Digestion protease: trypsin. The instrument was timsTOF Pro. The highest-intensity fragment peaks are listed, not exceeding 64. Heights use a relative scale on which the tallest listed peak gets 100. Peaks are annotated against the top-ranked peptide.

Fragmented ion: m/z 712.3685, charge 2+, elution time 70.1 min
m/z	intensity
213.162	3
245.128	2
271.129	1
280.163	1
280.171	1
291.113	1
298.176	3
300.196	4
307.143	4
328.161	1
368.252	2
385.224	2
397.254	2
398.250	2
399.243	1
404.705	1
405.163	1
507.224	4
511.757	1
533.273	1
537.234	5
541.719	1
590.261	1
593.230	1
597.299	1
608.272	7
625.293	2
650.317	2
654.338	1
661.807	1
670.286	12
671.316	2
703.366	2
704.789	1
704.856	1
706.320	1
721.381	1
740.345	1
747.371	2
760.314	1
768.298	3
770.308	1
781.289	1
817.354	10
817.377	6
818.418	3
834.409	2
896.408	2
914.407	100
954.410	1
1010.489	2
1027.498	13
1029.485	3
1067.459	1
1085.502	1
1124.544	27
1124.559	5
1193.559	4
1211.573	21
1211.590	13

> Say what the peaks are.
307.143 (y2), 507.224 (y4), 670.286 (y5), 817.354 (y6), 914.407 (y7), 1027.498 (y8), 1124.544 (y9), 1211.573 (y10), 213.162 (b2), 300.196 (b3), 896.408 (y7-18), 1193.559 (y10-18), 703.366 (parent-18^2+), 245.128 (PF internal), 280.163 (LSP-18 internal), 298.176 (LSP internal), 537.234 (PFYE internal), 608.272 (PFYEA internal), 747.371 (PLPFYE internal), 768.298 (PFYEAC(+57.02) internal)

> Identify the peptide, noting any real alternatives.
VLSPLPFYEAC(+57.02)K [confident, 99%]

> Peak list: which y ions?
y2, y4, y5, y6, y7, y8, y9 and y10.

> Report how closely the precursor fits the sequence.
Compared with the calculated m/z (712.3681), the error amounts to +0.5 ppm.

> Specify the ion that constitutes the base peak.
m/z 914.407 is identified as y7, representing the last 7 residues (PFYEACK), charge 1+.